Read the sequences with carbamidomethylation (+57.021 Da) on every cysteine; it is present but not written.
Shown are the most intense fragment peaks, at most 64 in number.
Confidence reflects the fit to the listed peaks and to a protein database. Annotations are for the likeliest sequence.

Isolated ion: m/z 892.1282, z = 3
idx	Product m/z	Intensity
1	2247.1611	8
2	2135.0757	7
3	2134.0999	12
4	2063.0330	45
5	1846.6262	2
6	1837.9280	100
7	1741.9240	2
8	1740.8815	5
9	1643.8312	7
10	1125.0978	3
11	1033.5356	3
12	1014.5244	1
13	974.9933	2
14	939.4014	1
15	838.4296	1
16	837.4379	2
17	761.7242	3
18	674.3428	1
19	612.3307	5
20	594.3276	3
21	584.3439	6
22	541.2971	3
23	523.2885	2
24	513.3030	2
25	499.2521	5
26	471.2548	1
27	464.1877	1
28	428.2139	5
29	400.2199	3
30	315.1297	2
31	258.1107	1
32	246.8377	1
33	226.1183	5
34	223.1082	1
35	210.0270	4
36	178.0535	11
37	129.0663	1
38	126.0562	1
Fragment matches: y9^2 at 400.2199, y16 at 1643.8312, y17 +P at 1740.8815, y18 +P at 1837.9280, y20 +PQ at 2063.0330, y21 +A at 2134.0999, y22 +L at 2247.1611, b2 +GA at 129.0663, b3 +E at 258.1107, b4 +G at 315.1297, b5 +I at 428.2139, b6 +L at 541.2971, b7 +A at 612.3307, b9 +PQ at 837.4379, y6-H2O at 471.2548, y19-NH3^2 at 974.9933, b6-H2O at 523.2885, b7-H2O at 594.3276, b11-NH3 at 1014.5244, a6 at 513.3030, a7 at 584.3439, int(PQ) at 226.1183
ID: GAEGILAPQPPPPQQHQERPGAAAIGS, probability 90%
Molecular formula: C116H184N36O37
Precursor error: +0.2 ppm
Intensity explained: 82%
Cleavages seen: 10 of 26
Protein match: Ataxin-2-like protein (ATXN2L, Q8WWM7)
Protein positions: 72-98
Species: Homo sapiens
Specificity: one end was not made by the enzyme
Order not fixed by the main ion series: G1-A2, P8-Q9, P12-E18, R19-S27

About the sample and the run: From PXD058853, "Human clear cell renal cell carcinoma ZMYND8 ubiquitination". Source species: Homo sapiens. Conditions of this sample: strain: HEK293T; material: cell lysate immunoprecipitate; genotype: overexpression of tagged ZMYND8, ubiquitin and SPOP. The protease here was trypsin. Data were collected on LTQ Orbitrap Elite. Peaks come from MaxQuant's processed lists, in which most multiply charged fragments are given as 1+.